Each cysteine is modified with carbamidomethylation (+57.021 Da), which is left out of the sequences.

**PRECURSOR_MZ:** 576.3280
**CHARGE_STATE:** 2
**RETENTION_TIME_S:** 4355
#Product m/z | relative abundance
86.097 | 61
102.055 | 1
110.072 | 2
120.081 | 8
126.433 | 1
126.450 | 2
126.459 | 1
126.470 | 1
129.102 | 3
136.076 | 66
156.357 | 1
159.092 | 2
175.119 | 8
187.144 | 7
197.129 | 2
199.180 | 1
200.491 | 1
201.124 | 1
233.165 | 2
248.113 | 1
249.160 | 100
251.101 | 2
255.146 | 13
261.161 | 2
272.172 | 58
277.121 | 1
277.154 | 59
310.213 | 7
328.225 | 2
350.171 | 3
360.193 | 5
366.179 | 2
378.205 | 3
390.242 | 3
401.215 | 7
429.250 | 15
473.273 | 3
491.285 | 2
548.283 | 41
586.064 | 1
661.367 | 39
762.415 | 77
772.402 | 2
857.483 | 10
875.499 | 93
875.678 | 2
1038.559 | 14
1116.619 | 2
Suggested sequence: LYLTLFEPR
Posterior probability: 99%
Could also be: none
Mods: none; Chemical formula: C56H86N12O14; Theoretical neutral mass: 1150.6386 Da; Error: +2.4 ppm; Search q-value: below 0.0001; Neutral mass: 1150.641 Da; Residues the ladder does not order: none
Assignments:
86.097 imm. L/I
102.055 imm. E
120.081 imm. F
136.076 imm. Y
175.119 y_1
233.165 internal LF-CO
249.160 a_2
255.146 y_2-NH3
261.161 internal LF
272.172 y_2
277.154 b_2
310.213 internal LTL-H2O
328.225 internal LTL
360.193 internal YLT-H2O
378.205 internal YLT
390.242 b_3
401.215 y_3
429.250 y_7-H2O++
473.273 b_4-H2O
491.285 b_4
548.283 y_4
661.367 y_5
762.415 y_6
857.483 y_7-H2O
875.499 y_7
1038.559 y_8

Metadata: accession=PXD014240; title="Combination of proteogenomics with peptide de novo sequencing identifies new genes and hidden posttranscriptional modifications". The sample material stems from Sordaria macrospora. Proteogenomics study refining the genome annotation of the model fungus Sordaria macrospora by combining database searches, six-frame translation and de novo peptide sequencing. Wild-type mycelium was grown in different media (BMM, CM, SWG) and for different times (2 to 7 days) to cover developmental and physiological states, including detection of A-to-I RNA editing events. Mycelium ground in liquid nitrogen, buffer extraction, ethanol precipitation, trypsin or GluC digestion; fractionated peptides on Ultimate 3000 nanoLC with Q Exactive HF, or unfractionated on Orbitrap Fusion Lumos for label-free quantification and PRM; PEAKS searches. Sample details: strain: R19027 (wild type); genotype: wild type; genome: PRJNA391581; material: mycelium; time: 7 days; medium: BMM liquid medium; method: trypsin digestion, pH 8. Proteolysis: trypsin.